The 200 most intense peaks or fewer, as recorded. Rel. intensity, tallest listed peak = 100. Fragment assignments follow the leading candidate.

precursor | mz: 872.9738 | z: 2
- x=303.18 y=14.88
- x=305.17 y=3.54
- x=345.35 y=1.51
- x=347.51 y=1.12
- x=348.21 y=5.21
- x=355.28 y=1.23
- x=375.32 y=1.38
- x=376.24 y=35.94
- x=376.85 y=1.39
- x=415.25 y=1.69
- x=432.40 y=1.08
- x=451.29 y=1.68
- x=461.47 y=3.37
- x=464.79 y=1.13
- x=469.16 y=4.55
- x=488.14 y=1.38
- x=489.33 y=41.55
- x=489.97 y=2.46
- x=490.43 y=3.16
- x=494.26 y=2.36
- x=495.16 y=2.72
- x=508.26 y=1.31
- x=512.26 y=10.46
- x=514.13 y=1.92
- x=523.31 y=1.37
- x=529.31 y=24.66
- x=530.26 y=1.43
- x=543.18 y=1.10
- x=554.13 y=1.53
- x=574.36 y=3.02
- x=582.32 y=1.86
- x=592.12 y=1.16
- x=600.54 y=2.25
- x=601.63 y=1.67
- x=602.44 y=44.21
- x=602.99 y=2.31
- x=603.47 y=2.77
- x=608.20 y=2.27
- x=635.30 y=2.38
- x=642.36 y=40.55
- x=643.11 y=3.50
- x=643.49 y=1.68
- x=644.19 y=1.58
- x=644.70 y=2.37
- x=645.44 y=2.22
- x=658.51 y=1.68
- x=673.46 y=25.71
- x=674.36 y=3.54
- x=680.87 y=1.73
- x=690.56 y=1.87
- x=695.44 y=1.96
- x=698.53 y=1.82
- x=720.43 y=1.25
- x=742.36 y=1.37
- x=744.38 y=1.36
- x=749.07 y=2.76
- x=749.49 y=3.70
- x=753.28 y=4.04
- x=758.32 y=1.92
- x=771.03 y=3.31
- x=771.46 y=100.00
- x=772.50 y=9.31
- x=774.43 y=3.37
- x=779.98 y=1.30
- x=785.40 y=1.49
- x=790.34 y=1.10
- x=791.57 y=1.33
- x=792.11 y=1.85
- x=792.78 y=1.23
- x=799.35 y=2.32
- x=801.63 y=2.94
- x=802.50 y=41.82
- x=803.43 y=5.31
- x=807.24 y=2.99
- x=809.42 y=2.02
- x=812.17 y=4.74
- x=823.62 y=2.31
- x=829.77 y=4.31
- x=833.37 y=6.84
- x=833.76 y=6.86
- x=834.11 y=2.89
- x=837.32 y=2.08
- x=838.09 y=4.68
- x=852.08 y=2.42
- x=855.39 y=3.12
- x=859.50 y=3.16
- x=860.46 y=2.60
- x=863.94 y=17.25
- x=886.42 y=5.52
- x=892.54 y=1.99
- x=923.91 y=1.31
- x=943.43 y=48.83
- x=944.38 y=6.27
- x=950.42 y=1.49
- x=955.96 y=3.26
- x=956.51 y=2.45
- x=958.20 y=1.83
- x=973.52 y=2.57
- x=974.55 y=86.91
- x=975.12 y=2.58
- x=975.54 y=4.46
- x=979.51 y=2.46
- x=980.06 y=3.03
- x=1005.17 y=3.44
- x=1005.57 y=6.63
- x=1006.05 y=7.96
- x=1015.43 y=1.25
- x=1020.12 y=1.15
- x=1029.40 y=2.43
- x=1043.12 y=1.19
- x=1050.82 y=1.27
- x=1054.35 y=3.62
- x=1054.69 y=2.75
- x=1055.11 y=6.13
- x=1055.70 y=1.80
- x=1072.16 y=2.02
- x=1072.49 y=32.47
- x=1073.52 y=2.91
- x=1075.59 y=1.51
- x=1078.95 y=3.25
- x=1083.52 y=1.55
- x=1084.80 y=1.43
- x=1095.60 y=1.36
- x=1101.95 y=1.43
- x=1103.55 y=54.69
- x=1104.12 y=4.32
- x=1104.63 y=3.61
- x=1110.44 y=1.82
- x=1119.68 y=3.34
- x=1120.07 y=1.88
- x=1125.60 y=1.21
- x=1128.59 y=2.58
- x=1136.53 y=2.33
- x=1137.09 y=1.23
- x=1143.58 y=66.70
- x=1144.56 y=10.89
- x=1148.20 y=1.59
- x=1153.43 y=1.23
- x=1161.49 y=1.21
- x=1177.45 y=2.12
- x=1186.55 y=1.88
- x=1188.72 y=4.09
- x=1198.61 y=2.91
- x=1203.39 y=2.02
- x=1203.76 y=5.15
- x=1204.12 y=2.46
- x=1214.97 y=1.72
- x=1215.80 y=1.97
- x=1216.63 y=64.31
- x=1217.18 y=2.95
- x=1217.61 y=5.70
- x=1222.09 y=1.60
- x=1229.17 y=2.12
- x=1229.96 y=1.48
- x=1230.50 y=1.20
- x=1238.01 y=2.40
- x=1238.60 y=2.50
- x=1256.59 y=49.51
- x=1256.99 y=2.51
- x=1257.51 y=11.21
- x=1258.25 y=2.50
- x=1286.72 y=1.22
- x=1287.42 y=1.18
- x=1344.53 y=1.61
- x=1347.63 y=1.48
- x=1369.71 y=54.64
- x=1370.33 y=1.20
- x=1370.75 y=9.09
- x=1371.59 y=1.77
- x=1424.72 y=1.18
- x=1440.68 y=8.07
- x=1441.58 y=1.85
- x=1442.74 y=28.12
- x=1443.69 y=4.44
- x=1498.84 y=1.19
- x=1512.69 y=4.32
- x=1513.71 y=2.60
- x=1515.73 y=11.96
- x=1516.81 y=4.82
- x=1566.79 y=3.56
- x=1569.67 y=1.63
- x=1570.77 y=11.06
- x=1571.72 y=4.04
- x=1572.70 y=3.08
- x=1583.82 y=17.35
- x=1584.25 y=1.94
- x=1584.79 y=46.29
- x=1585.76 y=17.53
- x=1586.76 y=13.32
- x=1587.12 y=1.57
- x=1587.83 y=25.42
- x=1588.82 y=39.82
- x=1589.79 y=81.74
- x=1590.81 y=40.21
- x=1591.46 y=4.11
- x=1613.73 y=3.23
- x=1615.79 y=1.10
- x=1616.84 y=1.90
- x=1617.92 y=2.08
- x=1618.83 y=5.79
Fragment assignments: 303.18 y3+, 529.31 y5+, 642.36 y6+, 771.46 y7+, 886.42 y8+, 943.43 y9+, 1072.49 y10+, 1143.58 y11+, 1256.59 y12+, 1369.71 y13+, 376.24 b1+, 489.33 b2+, 602.44 b3+, 673.46 b4+, 802.50 b5+, 859.50 b6+, 974.55 b7+, 1103.55 b8+, 1216.63 b9+, 1442.74 b11+, 1570.77 b13+, 512.26 y5-NH3+, 1238.60 y12-H2O+, 956.51 b7-H2O+, 1198.61 b9-H2O+, 348.21 a1+, 574.36 a3+, 645.44 a4+, 774.43 a5+, 1188.72 a9+, 863.94 p-H2O++, 530.26 y5+ isotope, 674.36 b4+ isotope, 772.50 y7+ isotope, 803.43 b5+ isotope, 944.38 y9+ isotope, 1073.52 y10+ isotope, 1144.56 y11+ isotope, 1443.69 b11+ isotope, 1571.72 b13+ isotope
Ranked matches:
#1 [TMTpro]-ALLAEGDELPEGAR	99%
Calculated mass: 1743.9328 Da
Intensity explained: 59%
Backbone bonds with an ion: 11 of 13
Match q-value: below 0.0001
Order not fixed by the main ion series: P10-E11, G12-A13

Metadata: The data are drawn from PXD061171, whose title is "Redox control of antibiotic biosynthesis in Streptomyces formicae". The biological material was derived from Streptomyces formicae. Recorded for this sample: material: whole-cell biomass; medium: SFM agar; time: 5 days growth. Proteins were cut into peptides with trypsin. These are CID spectra acquired on Orbitrap Eclipse. Fragment m/z values are accurate only to about 0.5.